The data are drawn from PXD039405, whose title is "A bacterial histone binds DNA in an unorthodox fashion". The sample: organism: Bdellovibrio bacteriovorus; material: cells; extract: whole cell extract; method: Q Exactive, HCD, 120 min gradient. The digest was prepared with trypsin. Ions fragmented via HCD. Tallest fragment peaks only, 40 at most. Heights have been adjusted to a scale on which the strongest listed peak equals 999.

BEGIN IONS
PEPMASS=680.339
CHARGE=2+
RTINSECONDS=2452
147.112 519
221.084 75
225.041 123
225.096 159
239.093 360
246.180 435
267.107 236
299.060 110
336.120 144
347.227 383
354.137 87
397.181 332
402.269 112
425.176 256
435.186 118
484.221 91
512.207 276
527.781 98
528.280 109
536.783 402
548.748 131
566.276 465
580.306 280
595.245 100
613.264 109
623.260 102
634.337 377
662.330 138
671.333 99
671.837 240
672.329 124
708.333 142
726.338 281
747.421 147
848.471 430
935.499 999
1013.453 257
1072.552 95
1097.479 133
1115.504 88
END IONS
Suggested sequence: ASEHSTITADTVK
ID confidence: 99%
Chemical formula: C56H94N16O23 | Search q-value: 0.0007 | Protein: Uncharacterized protein (B9G79_02020, A0A1Z3N4M5) | Residues: 30-42 | Taxon: Bdellovibrio bacteriovorus | Precursor neutral mass: 1358.663 Da | Cleavage: one end was not made by the enzyme | Stretches of unproven order: A1-E3, T8-D10
Fragment ions: y1 147.11; int HS 225.10; y2 246.18; int EH 267.11; y3 347.23; int SEH 354.14; a4 397.18; b4 425.18; b5 512.21; y10-H2O++ 527.78; y10-H2O++ iso1 528.28; y10++ 536.78; b11-H2O++ 548.75; b6-H2O 595.25; y6 634.34; prec-H2O++ 671.33; b7-H2O 708.33; b7 726.34; y7 747.42; y8 848.47; y9 935.50; b10 1013.45; y10 1072.55